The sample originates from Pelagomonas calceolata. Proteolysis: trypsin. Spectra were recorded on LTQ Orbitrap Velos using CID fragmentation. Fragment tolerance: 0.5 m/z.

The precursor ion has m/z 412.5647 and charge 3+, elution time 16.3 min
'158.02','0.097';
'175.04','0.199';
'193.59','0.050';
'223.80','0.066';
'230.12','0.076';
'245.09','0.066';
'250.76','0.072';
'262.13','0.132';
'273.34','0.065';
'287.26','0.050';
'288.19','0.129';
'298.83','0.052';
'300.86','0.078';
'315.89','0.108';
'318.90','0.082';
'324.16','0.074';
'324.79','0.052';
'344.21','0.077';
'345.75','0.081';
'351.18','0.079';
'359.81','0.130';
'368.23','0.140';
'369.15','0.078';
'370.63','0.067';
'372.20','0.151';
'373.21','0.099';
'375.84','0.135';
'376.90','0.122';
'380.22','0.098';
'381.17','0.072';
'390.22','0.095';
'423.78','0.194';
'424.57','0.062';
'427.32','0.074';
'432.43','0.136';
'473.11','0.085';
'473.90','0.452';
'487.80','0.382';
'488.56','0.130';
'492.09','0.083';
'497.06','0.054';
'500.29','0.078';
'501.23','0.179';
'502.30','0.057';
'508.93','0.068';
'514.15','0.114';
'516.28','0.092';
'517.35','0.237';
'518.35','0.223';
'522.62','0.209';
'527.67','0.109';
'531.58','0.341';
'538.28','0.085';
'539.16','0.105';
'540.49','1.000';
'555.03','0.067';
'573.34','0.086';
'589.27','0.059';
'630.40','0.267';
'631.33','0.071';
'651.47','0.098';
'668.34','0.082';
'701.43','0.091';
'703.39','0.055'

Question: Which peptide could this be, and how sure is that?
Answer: [TMT6plex]-RFGGAQQSR (prob. 99%)

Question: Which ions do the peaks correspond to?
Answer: 175.04 y1, 262.13 y2, 390.22 y3, 589.27 y5, 703.39 y7, 359.81 b5^2, 423.78 b6^2, 487.80 b7^2, 531.58 b8^2, 245.09 y2-NH3, 372.20 y3-H2O, 516.28 b2-NH3, 573.34 b3-NH3